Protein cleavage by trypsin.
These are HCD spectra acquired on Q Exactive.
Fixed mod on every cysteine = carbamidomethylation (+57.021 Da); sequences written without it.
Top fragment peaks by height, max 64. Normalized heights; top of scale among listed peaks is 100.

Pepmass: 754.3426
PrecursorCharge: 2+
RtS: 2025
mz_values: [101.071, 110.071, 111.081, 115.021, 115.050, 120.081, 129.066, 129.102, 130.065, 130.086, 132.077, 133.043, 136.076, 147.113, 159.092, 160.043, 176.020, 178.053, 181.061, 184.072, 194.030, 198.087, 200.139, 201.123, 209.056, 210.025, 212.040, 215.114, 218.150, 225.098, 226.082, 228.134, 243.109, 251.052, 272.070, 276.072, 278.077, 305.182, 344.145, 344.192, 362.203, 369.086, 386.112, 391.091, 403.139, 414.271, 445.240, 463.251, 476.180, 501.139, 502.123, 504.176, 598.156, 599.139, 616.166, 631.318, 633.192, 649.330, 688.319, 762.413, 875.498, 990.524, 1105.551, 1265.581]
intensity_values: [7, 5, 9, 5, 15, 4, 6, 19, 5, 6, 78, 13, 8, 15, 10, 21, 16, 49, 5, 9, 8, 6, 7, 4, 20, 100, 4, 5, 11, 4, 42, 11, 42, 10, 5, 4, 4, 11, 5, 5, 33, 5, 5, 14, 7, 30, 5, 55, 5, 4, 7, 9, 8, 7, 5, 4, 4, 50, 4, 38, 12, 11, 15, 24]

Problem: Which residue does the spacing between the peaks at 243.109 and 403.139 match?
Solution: Taking the difference yields 160.030, in agreement with cysteine (C) with carbamidomethylation, residue mass 160.031.

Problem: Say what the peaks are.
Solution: y1 147.11, y2 218.15, y3 305.18, y4 362.20, y5 463.25, y6 649.33, y7 762.41, y8 875.50, y9 990.52, y10 1105.55, y11 1265.58, b2 243.11, b3 403.14, b5 633.19, y1-H2O 129.10, y1-NH3 130.09, y2-H2O 200.14, y2-NH3 201.12, y4-H2O 344.19, y5-H2O 445.24, y6-H2O 631.32, y12-H2O(2+) 688.32, b2-H2O 225.10, b2-NH3 226.08, b3-NH3 386.11, b4-NH3 501.14, b5-NH3 616.17, a2 215.11, internal-DDI 344.15, internal-CDD 391.09, internal-CDDI 504.18, immonium Q 101.07, immonium C(cam) 133.04, immonium W 159.09

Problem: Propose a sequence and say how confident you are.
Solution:
* NQCDDILWTGSAK (prob. 0.99)

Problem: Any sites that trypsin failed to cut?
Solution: None were missed.

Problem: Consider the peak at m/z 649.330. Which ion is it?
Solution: The ion y6 gives the peak at m/z 649.330; it corresponds to the last 6 residues (WTGSAK), charge 1+.

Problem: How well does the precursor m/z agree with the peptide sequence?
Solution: Error -4.4 ppm vs. calculated m/z 754.3459.

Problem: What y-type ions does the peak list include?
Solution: y1, y2, y3, y4, y5, y6, y7, y8, y9, y10 and y11.